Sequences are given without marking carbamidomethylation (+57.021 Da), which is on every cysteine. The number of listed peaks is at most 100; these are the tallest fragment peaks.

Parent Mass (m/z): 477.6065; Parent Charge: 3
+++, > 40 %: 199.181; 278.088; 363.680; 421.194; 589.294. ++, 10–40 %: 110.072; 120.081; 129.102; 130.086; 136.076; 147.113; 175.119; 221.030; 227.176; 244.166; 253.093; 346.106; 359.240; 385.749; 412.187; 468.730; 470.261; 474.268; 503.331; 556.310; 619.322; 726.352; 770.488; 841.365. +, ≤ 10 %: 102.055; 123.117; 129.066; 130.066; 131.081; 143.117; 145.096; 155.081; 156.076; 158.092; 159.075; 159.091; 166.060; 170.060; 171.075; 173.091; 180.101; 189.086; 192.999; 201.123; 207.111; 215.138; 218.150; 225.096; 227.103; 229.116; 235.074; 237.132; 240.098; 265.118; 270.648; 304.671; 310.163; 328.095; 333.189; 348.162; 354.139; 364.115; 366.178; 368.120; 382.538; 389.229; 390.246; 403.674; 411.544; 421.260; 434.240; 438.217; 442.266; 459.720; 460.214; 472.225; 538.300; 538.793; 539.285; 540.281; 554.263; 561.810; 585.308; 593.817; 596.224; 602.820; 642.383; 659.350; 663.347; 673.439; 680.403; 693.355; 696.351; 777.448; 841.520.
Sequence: LIESM(+15.99)APGIISRK
Confidence: very high, 99%
PTMs: oxidation on M5
Calculated monoisotopic mass: 1429.7963 Da
Mass error: +1.0 ppm
Share of listed intensity explained: 20%
Cleavages seen: 8 of 12
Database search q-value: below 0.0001
Source protein: ATP synthase subunit alpha, chloroplastic (atpA, D1J797)
Residues: 127-139
Taxon: Ectocarpus siliculosus
Precursor neutral mass: 1429.798 Da
Order taken from the database: S4-M5, G8-I9, S11-R12
Ions assigned: y1 147.11, y3 390.25, y4 503.33, y6 673.44, y7 770.49, y7++ 385.75, y8 841.52, y10++ 538.30, y11++ 602.82, b2 227.18, y1-H2O 129.10, y1-NH3 130.09, y11-H2O++ 593.82, a2 199.18, Imm-E 102.06

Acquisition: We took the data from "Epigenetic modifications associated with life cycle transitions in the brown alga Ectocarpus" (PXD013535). The sample was obtained from Ectocarpus siliculosus. Protease: trypsin. Acquisition: HCD on Q Exactive HF-X.